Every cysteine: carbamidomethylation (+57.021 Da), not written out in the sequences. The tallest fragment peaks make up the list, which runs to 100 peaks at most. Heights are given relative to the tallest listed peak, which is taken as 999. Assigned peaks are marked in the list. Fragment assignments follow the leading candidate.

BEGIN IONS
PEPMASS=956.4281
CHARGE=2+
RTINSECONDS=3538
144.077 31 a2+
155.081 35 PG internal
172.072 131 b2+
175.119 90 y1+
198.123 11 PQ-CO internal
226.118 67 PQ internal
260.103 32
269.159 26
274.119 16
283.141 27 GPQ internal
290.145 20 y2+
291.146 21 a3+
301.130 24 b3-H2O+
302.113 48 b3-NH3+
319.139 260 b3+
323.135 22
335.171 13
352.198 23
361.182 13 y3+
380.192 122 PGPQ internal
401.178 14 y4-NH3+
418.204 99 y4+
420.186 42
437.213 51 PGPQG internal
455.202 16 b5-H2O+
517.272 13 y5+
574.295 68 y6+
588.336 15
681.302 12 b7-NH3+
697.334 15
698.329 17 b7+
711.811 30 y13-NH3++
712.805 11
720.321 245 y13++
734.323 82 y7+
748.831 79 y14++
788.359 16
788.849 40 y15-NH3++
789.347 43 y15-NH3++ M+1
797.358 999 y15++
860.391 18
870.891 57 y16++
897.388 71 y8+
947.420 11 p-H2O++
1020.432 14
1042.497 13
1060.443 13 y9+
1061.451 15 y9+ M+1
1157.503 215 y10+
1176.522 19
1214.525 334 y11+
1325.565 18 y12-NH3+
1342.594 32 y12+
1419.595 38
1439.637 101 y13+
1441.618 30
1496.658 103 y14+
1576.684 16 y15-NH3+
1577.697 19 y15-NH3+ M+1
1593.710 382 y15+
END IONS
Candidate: NGFPGPQGPYYCGVGAN[+0.9840]R
How sure: 0.99
Molecular formula: C84H118N24O26S | Calculated monoisotopic mass: 1910.8370 Da | Error: +2.4 ppm | Matched intensity: 92% | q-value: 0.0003 | Species: Nasonia vitripennis | Observed mass: 1910.842 Da | Residues whose order the peaks leave open: N1-G2

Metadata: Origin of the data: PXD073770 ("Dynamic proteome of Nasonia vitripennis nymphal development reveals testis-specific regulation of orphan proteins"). The sample derives from Nasonia vitripennis. Enzymatic digestion was performed using trypsin. Spectrometer: Q Exactive HF.